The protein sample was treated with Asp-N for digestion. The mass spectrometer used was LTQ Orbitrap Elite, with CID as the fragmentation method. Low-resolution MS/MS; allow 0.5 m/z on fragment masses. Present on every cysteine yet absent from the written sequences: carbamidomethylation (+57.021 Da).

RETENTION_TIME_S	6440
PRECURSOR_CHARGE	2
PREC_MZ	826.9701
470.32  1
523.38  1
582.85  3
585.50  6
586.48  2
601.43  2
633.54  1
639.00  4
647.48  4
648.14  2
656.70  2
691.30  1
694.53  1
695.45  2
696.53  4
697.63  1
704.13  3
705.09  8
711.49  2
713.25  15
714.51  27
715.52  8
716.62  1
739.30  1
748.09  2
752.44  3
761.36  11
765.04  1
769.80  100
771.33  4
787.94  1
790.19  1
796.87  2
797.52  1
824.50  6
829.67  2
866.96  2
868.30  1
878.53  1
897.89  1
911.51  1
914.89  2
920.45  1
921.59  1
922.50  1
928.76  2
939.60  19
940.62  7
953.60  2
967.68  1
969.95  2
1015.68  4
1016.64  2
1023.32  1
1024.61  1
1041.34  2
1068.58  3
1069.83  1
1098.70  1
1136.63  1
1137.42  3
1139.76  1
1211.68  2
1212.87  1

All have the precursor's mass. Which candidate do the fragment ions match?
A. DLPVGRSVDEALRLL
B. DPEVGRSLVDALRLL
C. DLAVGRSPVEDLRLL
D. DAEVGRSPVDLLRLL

Choose A, DLPVGRSVDEALRLL. Matches among the b and y ions: 14 for A, 9 for B, 8 for C and 6 for D.

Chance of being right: 99%
Peak labels: 585.50 -> y5; 714.51 -> y6; 829.67 -> y7; 1015.68 -> y9; 713.25 -> y13²⁺; 769.80 -> y14²⁺; 824.50 -> b8; 939.60 -> b9; 1068.58 -> b10; 705.09 -> b13²⁺; 696.53 -> y6-H2O; 1211.68 -> y11-NH3; 697.63 -> y6-H2O isotope; 715.52 -> y6 isotope; 940.62 -> b9 isotope; 1016.64 -> y9 isotope; 1212.87 -> y11-NH3 isotope